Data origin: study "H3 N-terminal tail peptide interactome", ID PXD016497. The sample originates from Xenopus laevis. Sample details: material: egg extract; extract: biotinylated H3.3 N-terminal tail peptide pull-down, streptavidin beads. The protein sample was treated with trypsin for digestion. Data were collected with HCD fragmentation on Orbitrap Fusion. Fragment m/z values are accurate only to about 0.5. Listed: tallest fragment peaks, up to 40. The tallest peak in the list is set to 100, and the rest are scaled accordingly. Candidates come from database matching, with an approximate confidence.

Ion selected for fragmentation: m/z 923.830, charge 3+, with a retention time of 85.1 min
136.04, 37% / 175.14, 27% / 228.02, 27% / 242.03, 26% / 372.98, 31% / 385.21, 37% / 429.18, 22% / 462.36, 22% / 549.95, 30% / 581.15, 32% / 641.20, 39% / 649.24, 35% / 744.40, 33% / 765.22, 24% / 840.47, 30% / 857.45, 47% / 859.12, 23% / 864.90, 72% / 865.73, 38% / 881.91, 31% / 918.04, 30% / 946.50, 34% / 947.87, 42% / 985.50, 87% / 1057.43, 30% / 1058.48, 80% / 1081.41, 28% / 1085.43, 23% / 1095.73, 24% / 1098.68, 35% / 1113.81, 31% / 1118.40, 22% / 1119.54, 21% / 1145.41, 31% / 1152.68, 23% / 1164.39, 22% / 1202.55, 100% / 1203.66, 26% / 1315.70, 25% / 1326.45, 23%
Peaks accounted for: 1058.48 y9; 1145.41 y10; 1202.55 y11; 1315.70 y12; 385.21 b3; 581.15 b5; 744.40 b6; 372.98 b6 2+; 857.45 b7; 429.18 b7 2+; 985.50 b8; 1098.68 b9; 549.95 b9 2+; 242.03 b4 2+ or a2; 918.04 prec-H2O 3+; 136.04 Imm-Y; 1203.66 y11 isotope
Possible peptides: {"RIDPVYIQIVEQLGSPELTEGERK": 0.99}
Modified residues: none
Formula: C122H201N33O40
Theoretical neutral mass: 2768.4709 Da
Backbone bonds with an ion: 10 of 23
Source protein: acetyl-CoA carboxylase (LOC108715603, A0A1L8HZX3)
Measured neutral mass: 2768.468 Da
Residues the ladder does not order: R1-D3, P4-V5, V10-Q12, P16-K24